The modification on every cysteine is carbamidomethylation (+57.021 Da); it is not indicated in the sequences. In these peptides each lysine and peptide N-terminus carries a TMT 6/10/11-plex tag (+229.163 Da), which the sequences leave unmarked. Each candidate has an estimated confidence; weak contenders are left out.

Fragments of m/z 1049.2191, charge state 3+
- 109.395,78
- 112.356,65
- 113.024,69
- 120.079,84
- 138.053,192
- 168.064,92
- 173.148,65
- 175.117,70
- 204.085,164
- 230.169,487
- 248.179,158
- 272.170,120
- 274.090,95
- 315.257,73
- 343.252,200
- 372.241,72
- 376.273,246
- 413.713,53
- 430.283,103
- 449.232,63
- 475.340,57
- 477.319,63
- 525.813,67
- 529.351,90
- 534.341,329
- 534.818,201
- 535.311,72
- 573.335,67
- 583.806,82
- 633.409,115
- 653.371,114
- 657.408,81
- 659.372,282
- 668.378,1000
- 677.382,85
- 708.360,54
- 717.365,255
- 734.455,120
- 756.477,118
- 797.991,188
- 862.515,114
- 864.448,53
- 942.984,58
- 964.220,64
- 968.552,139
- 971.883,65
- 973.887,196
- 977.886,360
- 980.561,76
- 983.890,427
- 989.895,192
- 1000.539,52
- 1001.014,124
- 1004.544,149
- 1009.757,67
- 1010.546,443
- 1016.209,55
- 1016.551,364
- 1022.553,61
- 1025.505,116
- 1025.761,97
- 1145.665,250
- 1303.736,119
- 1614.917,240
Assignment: LSVGAVS[+79.9663]SRPST[+79.9663]PTLGTPSVQTVGTK, probability 0.45 / LSVGAVSS[+79.9663]RPST[+79.9663]PTLGTPSVQTVGTK, probability 0.30 / LSVGAVS[+79.9663]SRPS[+79.9663]TPTLGTPSVQTVGTK, probability 0.15 / LSVGAVSS[+79.9663]RPS[+79.9663]TPTLGTPSVQTVGTK, probability 0.10
From protein: TAF9 RNA polymerase II, TATA box-binding protein (TBP)-associated factor (taf9, F1QDT4); Protein positions: 143-168; Measured neutral mass: 3144.635 Da
What each peak is under the best match: 230.17 = intact tag, 315.26 = a1, 343.25 = b1, 376.27 = y1, 430.28 = b2, 477.32 = y2, 529.35 = b3, 534.34 = y3, 534.82 = b9-H3PO4^2, 573.34 = y9^2, 583.81 = b9^2, 633.41 = y4, 657.41 = b5, 717.37 = b12-H3PO4^2, 734.46 = y5, 756.48 = b6, 862.52 = y6, 1016.55 = precursor-H3PO4^3, 1145.67 = y9, 1303.74 = y11, 1614.92 = y14

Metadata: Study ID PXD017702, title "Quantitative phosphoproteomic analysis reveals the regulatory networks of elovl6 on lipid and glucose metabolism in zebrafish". The sample was obtained from Danio rerio. Recorded for this sample: material: liver; extract: IMAC phosphopeptide enrichment; tmt mix: wild type and elovl6 knockout livers. Proteolysis: trypsin. Acquisition details: instrument Q Exactive Plus, fragmentation HCD.